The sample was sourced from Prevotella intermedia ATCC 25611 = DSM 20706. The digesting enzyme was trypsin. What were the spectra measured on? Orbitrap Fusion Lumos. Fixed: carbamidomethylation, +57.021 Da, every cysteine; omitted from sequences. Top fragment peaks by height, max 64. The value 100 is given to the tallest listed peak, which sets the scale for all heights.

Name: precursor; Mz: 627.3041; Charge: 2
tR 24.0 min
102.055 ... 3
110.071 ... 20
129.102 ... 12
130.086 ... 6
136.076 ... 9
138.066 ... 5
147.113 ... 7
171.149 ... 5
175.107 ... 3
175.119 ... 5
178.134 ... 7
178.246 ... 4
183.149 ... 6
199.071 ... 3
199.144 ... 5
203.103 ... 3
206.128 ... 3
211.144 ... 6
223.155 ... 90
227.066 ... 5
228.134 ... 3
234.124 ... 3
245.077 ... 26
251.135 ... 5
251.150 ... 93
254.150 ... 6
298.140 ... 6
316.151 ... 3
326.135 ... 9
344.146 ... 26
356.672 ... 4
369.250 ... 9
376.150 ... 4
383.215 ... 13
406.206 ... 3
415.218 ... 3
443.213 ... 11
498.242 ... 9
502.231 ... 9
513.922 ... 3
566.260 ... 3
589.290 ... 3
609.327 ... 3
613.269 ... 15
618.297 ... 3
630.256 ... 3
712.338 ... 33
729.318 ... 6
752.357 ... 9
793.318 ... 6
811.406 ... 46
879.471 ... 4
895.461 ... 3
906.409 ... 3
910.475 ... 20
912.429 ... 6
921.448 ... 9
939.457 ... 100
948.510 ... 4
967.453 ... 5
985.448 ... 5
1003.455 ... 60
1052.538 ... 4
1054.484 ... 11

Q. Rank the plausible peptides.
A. EDVVVVDDHAR
Match probability: 90%
Other candidates: nothing close

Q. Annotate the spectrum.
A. 175.119 y1, 383.215 y3, 498.242 y4, 613.269 y5, 712.338 y6, 356.672 y6^2+, 811.406 y7, 406.206 y7^2+, 910.475 y8, 245.077 b2, 344.146 b3, 443.213 b4, 227.066 b2-H2O, 326.135 b3-H2O, 102.055 a1, 316.151 a3, 415.218 a4, 110.071 immonium H

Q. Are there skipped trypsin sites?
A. None.

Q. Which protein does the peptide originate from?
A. succinate dehydrogenase (sdhA, A0A0S3UKA6), residues 194 to 204.

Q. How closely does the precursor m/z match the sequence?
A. Calculated m/z 627.3097 implies an error of -8.9 ppm.